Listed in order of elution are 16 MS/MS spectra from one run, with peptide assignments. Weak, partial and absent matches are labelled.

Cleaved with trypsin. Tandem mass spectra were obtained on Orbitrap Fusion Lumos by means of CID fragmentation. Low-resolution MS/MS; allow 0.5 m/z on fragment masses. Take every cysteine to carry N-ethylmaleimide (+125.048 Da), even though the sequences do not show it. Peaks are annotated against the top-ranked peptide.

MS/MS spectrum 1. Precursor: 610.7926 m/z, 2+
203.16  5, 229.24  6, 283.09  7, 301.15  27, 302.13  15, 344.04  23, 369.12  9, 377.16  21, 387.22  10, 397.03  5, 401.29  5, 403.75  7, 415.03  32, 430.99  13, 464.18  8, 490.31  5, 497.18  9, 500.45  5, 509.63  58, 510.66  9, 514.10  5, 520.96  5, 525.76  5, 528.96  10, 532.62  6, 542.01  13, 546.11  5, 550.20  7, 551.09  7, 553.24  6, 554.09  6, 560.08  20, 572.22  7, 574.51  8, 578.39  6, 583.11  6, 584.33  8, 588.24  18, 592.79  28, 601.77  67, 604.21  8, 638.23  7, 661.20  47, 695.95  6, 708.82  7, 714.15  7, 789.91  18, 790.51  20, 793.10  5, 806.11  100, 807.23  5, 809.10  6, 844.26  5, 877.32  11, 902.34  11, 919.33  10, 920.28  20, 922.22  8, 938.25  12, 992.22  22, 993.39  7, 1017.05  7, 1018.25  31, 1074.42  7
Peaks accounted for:
m/z 283.09: y3-H2O
m/z 301.15: y3
m/z 344.04: b3
m/z 397.03: b4-H2O
m/z 403.75: y8++
m/z 415.03: b4
m/z 464.18: y4
m/z 583.11: b6
m/z 601.77: precursor-H2O++
m/z 638.23: y6
m/z 806.11: y8
m/z 807.23: y8 isotope
m/z 877.32: y9
m/z 902.34: b9-H2O
m/z 920.28: b9
m/z 992.22: y10
m/z 993.39: y10 isotope
m/z 1074.42: b11
Shortlist:
1. LDDAPASSYPGK	near certain, 99%

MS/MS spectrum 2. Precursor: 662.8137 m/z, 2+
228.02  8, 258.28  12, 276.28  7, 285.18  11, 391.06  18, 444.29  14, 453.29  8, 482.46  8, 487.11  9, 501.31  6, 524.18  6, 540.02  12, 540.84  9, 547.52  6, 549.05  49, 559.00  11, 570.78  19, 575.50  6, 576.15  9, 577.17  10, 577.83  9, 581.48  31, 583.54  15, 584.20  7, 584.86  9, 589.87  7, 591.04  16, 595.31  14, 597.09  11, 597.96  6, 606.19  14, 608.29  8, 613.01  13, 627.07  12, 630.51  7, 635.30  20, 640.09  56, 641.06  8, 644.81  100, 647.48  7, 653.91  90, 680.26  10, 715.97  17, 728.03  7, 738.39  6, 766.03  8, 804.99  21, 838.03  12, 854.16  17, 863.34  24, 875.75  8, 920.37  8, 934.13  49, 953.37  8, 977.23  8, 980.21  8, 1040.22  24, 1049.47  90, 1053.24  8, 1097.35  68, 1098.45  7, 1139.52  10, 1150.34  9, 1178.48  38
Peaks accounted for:
m/z 276.28: y2
m/z 391.06: y3
m/z 584.86: y10++
m/z 589.87: b10++
m/z 627.07: b5-H2O
m/z 653.91: precursor-H2O++
m/z 680.26: y6
m/z 863.34: b7
m/z 934.13: b8
m/z 1049.47: b9
m/z 1053.24: y9
m/z 1150.34: y10-H2O or a10
m/z 1178.48: b10
Shortlist:
1. RDEMIAFADEK	very likely, 90%

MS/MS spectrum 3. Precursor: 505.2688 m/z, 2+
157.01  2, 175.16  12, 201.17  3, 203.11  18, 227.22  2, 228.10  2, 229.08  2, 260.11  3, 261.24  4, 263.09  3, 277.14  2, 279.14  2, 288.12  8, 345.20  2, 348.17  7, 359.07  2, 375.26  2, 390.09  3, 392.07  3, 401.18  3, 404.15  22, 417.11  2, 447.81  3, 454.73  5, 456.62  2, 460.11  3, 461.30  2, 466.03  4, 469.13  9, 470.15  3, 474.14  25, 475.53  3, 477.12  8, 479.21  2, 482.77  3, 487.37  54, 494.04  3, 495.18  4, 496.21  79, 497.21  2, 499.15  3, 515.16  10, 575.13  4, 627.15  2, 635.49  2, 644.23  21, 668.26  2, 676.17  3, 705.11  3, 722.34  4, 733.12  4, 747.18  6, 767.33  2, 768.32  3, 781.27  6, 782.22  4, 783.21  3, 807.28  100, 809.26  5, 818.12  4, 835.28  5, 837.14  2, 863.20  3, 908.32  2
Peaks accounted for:
m/z 157.01: y1-H2O
m/z 175.16: y1 or a2
m/z 203.11: b2
m/z 288.12: y2
m/z 348.17: b3-H2O
m/z 401.18: y3
m/z 404.15: y6++
m/z 477.12: b4-H2O
m/z 495.18: b4
m/z 496.21: precursor-H2O++
m/z 515.16: y4
m/z 644.23: y5
m/z 722.34: b6
m/z 807.28: y6
m/z 835.28: b7
m/z 908.32: y7
Shortlist:
1. TTYENILR	near certain, 98%

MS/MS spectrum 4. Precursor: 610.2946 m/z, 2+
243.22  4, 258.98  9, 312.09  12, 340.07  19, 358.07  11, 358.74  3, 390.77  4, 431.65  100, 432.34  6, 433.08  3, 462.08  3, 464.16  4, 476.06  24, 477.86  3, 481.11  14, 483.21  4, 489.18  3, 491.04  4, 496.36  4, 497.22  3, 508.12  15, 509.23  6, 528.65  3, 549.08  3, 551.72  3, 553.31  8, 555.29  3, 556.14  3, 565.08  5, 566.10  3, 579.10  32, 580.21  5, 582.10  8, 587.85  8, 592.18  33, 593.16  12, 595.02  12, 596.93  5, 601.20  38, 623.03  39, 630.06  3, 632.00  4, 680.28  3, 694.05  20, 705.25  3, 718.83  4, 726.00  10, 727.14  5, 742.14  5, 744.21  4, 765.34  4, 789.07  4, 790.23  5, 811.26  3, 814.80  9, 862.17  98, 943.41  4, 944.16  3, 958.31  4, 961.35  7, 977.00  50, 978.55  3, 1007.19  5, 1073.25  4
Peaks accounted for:
m/z 258.98: b2
m/z 312.09: y5++
m/z 340.07: b3-H2O
m/z 358.07: b3
m/z 431.65: y8++
m/z 476.06: y4
m/z 481.11: y9++
m/z 508.12: b5-H2O
m/z 509.23: b5-H2O isotope
m/z 579.10: b6-H2O
m/z 580.21: b6-H2O isotope
m/z 601.20: precursor-H2O++
m/z 623.03: y5
m/z 694.05: y6
m/z 726.00: b7-H2O
m/z 727.14: b7-H2O isotope
m/z 744.21: b7
m/z 765.34: y7
m/z 862.17: y8
m/z 943.41: y9-H2O
m/z 961.35: y9
Shortlist:
1. EEVPAAFEEAK	very likely, 95%

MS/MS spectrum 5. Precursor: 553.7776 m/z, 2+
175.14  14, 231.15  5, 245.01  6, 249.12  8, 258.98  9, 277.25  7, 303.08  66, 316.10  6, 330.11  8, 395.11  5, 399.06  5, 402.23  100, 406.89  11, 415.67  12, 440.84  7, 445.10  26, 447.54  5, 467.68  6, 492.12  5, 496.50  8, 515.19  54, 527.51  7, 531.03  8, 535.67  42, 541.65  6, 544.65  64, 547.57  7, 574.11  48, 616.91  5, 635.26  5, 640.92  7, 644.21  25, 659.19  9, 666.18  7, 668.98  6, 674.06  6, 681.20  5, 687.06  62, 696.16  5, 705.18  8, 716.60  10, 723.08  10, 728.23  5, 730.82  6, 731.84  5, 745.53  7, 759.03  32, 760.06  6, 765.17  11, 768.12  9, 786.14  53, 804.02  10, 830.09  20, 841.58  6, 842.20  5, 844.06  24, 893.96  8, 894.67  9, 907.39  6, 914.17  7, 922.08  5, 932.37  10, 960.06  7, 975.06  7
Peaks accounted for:
m/z 175.14: y1
m/z 249.12: a2
m/z 258.98: b2-H2O
m/z 303.08: y2
m/z 330.11: b3-H2O
m/z 402.23: y3
m/z 415.67: y7++
m/z 445.10: b4-H2O
m/z 515.19: y4
m/z 544.65: precursor-H2O++
m/z 574.11: b5-H2O
m/z 644.21: y5
m/z 687.06: b6-H2O
m/z 705.18: b6
m/z 759.03: y6
m/z 760.06: y6 isotope
m/z 786.14: b7-H2O
m/z 804.02: b7
m/z 830.09: y7
m/z 914.17: b8-H2O
m/z 932.37: b8
Shortlist:
1. EFADEIVQR	near certain, 98%

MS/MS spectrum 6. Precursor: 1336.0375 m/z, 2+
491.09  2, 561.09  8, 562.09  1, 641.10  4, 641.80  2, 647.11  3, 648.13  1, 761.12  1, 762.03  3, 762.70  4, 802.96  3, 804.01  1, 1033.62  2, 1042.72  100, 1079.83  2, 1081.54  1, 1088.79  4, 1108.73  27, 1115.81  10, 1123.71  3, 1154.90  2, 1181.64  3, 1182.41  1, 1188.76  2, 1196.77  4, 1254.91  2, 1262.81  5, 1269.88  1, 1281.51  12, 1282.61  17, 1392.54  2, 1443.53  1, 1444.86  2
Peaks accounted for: none
Shortlist: no confident match

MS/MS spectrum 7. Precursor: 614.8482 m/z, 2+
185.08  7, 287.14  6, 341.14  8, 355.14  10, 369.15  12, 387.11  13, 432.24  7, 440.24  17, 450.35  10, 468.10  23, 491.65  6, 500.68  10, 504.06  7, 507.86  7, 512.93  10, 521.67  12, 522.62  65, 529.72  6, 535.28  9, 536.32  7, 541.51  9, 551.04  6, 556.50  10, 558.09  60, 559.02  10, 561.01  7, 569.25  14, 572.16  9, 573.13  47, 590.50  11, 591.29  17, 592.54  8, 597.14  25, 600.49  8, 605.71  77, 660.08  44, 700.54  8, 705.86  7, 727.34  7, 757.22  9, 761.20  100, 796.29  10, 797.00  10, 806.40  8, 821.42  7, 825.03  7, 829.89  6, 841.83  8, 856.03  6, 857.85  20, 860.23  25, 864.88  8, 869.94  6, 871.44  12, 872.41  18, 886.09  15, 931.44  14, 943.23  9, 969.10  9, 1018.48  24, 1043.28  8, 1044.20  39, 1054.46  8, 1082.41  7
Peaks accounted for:
m/z 341.14: a4
m/z 369.15: b4
m/z 440.24: a5
m/z 468.10: b5
m/z 551.04: b6-H2O
m/z 558.09: y11++
m/z 569.25: b6
m/z 573.13: y5
m/z 605.71: precursor-H2O++
m/z 660.08: y6
m/z 761.20: y7
m/z 860.23: y8
m/z 931.44: y9
m/z 1018.48: y10
m/z 1054.46: b11
Shortlist:
1. LPSAVTSPSLTR	near certain, 99%

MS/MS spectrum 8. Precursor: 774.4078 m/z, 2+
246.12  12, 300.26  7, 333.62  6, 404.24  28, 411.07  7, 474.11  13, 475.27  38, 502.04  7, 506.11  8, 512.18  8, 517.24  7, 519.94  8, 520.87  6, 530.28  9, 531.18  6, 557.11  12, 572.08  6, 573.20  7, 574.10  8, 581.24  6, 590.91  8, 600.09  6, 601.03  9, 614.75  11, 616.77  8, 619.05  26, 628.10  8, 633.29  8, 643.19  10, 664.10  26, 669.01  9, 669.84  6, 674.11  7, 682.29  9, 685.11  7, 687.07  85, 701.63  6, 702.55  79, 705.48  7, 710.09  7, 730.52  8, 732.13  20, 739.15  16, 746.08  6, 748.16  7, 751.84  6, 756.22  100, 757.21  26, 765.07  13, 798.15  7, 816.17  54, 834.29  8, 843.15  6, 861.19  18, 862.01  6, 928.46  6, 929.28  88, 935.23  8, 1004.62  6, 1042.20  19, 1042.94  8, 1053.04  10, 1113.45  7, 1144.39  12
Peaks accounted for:
m/z 404.24: y3
m/z 502.04: y4-NH3
m/z 506.11: b5
m/z 557.11: y10++
m/z 572.08: y5-H2O
m/z 601.03: b6-H2O
m/z 614.75: y11++
m/z 619.05: b6
m/z 664.10: y12++
m/z 687.07: y6
m/z 732.13: b7
m/z 765.07: precursor-H2O++
m/z 798.15: y7-H2O
m/z 816.17: y7
m/z 843.15: b8-H2O
m/z 861.19: b8
m/z 862.01: b8 isotope
m/z 929.28: y8
m/z 1113.45: y10
m/z 1144.39: b11
Shortlist:
1. GYVDAIIEPADTRK	near certain, 98%

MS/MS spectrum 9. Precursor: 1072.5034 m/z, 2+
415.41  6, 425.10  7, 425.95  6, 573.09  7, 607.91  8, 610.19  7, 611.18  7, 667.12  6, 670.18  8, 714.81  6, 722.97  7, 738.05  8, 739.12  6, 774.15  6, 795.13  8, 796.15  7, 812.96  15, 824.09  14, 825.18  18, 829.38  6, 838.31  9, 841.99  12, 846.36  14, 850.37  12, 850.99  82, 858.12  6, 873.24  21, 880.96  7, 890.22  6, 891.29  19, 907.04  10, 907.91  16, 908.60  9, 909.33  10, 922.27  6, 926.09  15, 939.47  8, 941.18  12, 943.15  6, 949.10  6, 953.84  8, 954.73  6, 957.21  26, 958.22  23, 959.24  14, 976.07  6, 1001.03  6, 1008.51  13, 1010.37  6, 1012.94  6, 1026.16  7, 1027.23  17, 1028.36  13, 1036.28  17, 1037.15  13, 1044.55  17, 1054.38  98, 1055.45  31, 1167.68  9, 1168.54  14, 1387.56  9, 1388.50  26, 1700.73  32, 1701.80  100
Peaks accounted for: none
Shortlist: none found

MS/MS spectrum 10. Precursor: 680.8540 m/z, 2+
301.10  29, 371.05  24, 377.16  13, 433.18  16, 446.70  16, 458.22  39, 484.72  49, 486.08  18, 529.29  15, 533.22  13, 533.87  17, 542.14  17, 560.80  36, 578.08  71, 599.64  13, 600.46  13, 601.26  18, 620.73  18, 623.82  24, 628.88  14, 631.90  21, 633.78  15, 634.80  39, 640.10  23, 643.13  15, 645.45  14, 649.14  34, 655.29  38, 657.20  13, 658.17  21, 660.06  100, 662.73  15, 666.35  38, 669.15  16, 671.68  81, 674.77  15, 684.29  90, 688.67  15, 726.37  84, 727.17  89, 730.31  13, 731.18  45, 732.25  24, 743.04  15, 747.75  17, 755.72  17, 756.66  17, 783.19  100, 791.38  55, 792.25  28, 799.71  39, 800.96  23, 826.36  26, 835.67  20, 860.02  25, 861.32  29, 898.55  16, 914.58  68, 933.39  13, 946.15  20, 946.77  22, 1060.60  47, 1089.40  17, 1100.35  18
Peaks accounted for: none
Shortlist: no reliable match

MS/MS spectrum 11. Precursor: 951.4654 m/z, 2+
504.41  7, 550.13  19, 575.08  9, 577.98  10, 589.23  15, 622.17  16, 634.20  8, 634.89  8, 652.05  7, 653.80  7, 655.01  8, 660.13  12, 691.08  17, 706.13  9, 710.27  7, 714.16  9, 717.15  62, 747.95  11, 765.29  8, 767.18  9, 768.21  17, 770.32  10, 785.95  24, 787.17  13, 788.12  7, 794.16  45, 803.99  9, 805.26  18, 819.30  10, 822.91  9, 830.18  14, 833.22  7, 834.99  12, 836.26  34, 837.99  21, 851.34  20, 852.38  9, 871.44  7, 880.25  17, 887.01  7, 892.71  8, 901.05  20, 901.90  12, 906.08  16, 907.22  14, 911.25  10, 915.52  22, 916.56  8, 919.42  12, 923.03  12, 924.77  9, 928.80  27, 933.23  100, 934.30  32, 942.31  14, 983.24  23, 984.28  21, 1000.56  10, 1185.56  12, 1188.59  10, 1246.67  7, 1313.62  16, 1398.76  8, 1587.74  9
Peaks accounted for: none
Shortlist: unidentified

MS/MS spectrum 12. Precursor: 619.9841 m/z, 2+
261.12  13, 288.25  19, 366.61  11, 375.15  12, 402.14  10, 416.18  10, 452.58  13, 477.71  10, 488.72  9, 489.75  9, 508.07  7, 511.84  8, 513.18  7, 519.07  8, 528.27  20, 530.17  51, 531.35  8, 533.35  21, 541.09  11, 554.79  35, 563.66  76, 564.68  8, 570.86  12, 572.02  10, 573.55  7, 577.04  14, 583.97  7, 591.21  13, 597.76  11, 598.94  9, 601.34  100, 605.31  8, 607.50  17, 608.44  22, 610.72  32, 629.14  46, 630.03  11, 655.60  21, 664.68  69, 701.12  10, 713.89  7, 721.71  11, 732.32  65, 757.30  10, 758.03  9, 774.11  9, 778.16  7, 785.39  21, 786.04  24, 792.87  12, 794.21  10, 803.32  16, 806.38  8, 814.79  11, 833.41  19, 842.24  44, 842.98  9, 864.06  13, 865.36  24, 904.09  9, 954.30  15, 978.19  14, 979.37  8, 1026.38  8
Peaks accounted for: none
Shortlist: no confident match

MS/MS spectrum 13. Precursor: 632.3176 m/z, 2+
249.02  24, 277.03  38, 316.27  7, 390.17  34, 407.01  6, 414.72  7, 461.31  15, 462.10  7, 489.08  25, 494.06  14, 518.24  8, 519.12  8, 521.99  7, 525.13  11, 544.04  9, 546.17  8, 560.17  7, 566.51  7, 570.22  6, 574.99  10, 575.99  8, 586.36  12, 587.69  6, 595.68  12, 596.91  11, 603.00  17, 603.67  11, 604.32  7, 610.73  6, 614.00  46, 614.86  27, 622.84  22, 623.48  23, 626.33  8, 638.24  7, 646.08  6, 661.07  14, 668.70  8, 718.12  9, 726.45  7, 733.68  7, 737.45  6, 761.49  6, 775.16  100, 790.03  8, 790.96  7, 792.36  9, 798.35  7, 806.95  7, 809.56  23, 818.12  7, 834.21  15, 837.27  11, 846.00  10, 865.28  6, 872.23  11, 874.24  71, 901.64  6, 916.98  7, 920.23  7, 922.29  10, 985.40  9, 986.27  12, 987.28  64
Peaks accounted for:
m/z 249.02: a2
m/z 277.03: b2
m/z 390.17: b3
m/z 407.01: y3
m/z 489.08: b4
m/z 494.06: y9++
m/z 546.17: b5
m/z 603.00: y5
m/z 623.48: precursor-H2O++
m/z 661.07: b6
m/z 718.12: y6
m/z 775.16: y7
m/z 874.24: y8
m/z 986.27: b9
m/z 987.28: y9
Shortlist:
1. FELVGDPVEMK	very likely, 95%

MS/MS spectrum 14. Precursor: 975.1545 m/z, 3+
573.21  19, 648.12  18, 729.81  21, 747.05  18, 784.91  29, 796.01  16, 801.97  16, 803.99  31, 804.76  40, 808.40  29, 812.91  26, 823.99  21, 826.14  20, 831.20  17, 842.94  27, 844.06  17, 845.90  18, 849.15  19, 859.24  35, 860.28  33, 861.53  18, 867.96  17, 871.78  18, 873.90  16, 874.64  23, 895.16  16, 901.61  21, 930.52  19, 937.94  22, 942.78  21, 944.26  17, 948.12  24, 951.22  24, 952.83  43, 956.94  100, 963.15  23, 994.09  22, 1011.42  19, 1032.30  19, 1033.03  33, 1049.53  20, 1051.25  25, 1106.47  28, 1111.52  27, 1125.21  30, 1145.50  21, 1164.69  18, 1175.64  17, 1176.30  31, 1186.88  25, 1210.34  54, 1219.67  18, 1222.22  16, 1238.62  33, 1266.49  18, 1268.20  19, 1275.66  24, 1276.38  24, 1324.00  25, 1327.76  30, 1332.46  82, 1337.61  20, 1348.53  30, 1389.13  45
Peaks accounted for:
m/z 573.21: y5
m/z 729.81: y13++
m/z 859.24: y8
m/z 956.94: y17++
m/z 1033.03: b18++
m/z 1111.52: y10
m/z 1176.30: b21++
m/z 1219.67: b22++
m/z 1238.62: b11
m/z 1276.38: b23++
m/z 1327.76: y12
m/z 1332.46: b24++
m/z 1337.61: b12
m/z 1348.53: y24++
m/z 1389.13: b25++
Shortlist:
1. NIPTGRDEEIIVQMSEHDGNDSILIK	very likely, 95%

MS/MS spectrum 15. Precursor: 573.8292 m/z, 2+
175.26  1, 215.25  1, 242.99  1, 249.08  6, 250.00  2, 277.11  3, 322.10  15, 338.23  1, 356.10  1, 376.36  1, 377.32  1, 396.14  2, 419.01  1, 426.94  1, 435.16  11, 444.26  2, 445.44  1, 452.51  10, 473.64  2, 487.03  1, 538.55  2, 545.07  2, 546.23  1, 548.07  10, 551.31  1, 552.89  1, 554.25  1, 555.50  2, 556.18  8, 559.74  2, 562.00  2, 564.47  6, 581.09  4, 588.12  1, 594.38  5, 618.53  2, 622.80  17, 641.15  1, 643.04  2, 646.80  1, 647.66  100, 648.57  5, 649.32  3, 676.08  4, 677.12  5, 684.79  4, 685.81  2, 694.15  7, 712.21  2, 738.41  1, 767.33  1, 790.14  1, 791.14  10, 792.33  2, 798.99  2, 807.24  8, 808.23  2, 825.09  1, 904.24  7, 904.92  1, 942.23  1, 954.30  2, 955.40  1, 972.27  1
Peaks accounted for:
m/z 322.10: y2
m/z 435.16: y3
m/z 452.51: y7++
m/z 548.07: y4
m/z 581.09: b5-H2O
m/z 677.12: y5
m/z 694.15: b6-H2O
m/z 791.14: y6
m/z 792.33: y6 isotope
m/z 807.24: b7-H2O
m/z 904.24: y7
m/z 954.30: b8-H2O
m/z 955.40: b8-H2O isotope
Shortlist:
1. EILNELLFR	very likely, 95%

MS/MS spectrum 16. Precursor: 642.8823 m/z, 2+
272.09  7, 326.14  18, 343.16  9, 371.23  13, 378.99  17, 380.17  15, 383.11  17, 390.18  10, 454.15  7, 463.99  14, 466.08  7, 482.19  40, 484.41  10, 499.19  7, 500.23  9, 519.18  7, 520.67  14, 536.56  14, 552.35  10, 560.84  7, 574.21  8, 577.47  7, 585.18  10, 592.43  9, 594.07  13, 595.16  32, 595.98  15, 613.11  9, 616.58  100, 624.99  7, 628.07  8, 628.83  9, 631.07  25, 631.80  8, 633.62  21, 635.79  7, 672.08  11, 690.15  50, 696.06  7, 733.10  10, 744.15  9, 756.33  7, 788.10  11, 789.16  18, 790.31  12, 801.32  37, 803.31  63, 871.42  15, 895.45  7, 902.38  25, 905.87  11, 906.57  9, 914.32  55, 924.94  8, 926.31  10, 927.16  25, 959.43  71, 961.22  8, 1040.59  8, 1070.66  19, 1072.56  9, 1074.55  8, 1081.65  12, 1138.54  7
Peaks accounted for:
m/z 326.14: b3
m/z 383.11: b4
m/z 454.15: a5
m/z 463.99: b5-H2O
m/z 482.19: b5
m/z 585.18: y11++
m/z 595.16: b6
m/z 595.98: b6 isotope
m/z 633.62: precursor-H2O++
m/z 690.15: y6
m/z 803.31: y7
m/z 902.38: y8
m/z 959.43: y9
m/z 1072.56: y10
m/z 1081.65: b10
m/z 1138.54: b11
Shortlist:
1. DPIGVIPLYIGK	very likely, 95%